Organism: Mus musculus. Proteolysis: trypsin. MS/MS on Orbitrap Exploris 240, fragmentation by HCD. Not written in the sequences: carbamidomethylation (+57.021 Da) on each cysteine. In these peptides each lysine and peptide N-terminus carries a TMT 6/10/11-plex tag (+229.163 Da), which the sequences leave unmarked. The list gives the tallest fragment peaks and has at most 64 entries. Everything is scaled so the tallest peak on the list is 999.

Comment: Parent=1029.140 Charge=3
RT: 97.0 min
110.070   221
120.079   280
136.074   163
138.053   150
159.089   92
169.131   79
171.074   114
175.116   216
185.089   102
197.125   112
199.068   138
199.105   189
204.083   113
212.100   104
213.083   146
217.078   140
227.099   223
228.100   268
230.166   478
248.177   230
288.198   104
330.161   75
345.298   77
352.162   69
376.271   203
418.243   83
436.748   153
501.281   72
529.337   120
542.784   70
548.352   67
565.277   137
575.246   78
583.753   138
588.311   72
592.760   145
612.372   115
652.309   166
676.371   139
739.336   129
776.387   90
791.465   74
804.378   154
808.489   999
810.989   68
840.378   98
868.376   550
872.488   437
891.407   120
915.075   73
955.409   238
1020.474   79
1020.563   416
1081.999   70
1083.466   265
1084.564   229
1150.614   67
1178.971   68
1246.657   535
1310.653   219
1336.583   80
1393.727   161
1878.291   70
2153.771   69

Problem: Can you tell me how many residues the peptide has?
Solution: 25 residues.

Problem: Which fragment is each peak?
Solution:
Imm-F	120.079
y1	175.116
tag ion	230.166
y2	288.198
int. SEL	330.161
b2	418.243
y7(2+)	436.748
b3-CH4SO	501.281
y4	529.337
y9(2+)	542.784
b3	565.277
b4-CH4SO	588.311
y5-CH4SO	612.372
b4	652.309
y5	676.371
b5	739.336
b6-CH4SO	804.378
y7-CH4SO	808.489
a6	840.378
b6	868.376
y7	872.488
b7-CH4SO	891.407
b7	955.409
y9-CH4SO	1020.563
b8	1083.466
y9	1084.564
y11-CH4SO	1246.657
y11	1310.653
b11-CH4SO	1336.583
y12-CH4SO	1393.727

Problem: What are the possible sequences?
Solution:
1. STM(+15.99)SSESQTSELDFPEPDPVM(+15.99)QLLR, firm

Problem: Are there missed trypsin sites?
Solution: No.